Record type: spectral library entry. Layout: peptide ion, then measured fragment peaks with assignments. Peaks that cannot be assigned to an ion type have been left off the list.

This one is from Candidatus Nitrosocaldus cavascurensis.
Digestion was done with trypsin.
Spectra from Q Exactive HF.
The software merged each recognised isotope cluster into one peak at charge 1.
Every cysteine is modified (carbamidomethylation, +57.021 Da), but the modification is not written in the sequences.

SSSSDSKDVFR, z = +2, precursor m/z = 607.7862
84.08 (0.09) <imm. K-NH3>
112.09 (0.06) <imm. R-NH3>
147.08 (0.20) <a2>
157.06 (0.09) <b2-H2O>
175.07 (0.19) <b2>
175.12 (0.18) <y1>
244.09 (0.15) <b3-H2O>
322.19 (0.10) <y2>
376.21 (0.11) <y6++>
421.25 (0.17) <y3>
433.72 (0.06) <y7++>
511.75 (0.08) <y9-H2O++>
536.28 (0.11) <y4>
664.38 (0.07) <y5>
751.41 (0.28) <y6>
866.43 (0.22) <y7>
953.47 (0.40) <y8>
1040.50 (0.69) <y9>
1127.53 (0.24) <y10>
1214.56 (1.00) <p>
Assignment confidence: 0.99

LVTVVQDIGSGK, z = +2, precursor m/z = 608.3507
84.08 (0.07) <imm. K-NH3>
86.10 (0.72) <imm. L/I>
129.10 (0.12) <y1-H2O>
147.11 (0.06) <y1>
173.13 (0.30) <internal-VT-CO>
185.16 (1.00) <a2>
201.12 (0.26) <internal-VT>
213.16 (0.46) <b2>
296.20 (0.23) <b3-H2O>
314.21 (0.21) <b3>
343.16 (0.09) <internal-VQD>
348.19 (0.22) <y4>
395.27 (0.12) <b4-H2O>
413.28 (0.07) <b4>
461.27 (0.22) <y5>
576.30 (0.26) <y6>
686.34 (0.08) <y7-H2O>
687.33 (0.16) <y7-NH3>
704.36 (0.32) <y7>
803.43 (0.85) <y8>
902.49 (0.25) <y9>
1003.54 (0.87) <y10>
Assignment confidence: 0.99

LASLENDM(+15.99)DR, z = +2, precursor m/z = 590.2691
86.10 (1.00) <imm. L/I>
157.13 (0.58) <a2>
175.12 (0.52) <y1>
185.13 (0.55) <b2>
254.15 (0.20) <b3-H2O>
272.16 (0.26) <b3>
552.21 (0.10) <y4>
602.25 (0.19) <y5-CH4SO>
666.25 (0.40) <y5>
731.29 (0.30) <y6-CH4SO>
795.29 (0.66) <y6>
844.38 (0.12) <y7-CH4SO>
908.38 (0.22) <y7>
995.41 (0.56) <y8>
1002.45 (0.14) <y9-CH4SO>
1066.44 (0.19) <y9>
Assignment confidence: 0.99